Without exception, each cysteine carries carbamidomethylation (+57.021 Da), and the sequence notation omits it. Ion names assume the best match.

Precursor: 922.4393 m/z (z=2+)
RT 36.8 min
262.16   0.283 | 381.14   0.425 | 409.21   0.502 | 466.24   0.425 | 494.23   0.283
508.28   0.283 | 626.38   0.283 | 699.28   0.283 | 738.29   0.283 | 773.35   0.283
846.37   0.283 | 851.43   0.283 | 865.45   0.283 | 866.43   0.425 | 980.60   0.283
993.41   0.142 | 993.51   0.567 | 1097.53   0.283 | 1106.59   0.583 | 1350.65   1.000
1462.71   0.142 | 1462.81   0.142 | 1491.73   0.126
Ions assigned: 1350.65 -> y11; 1106.59 -> y9; 993.51 -> y8; 381.14 -> b4; 494.23 -> b5; 508.28 -> y4; 738.29 -> b7; 865.45 -> y7
Potential peptides: {"[Gln->pyro-Glu]-QPGDIDELQLDEVFSR": "90%"}
Modified residues: cyclisation to pyroglutamate on the N-terminus
Error: +0.3 ppm
Explained intensity: 47%
Precursor neutral mass: 1842.864 Da

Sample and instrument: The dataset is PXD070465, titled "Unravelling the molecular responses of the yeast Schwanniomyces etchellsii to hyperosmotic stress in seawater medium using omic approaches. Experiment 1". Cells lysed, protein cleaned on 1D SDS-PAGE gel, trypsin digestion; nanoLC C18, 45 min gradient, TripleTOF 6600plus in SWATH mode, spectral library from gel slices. Recorded for this sample: organism: Schwanniomyces etchellsii; strain: CECT 11406; material: yeast cells. The enzyme used for digestion was trypsin. Acquisition was done on TripleTOF 6600+.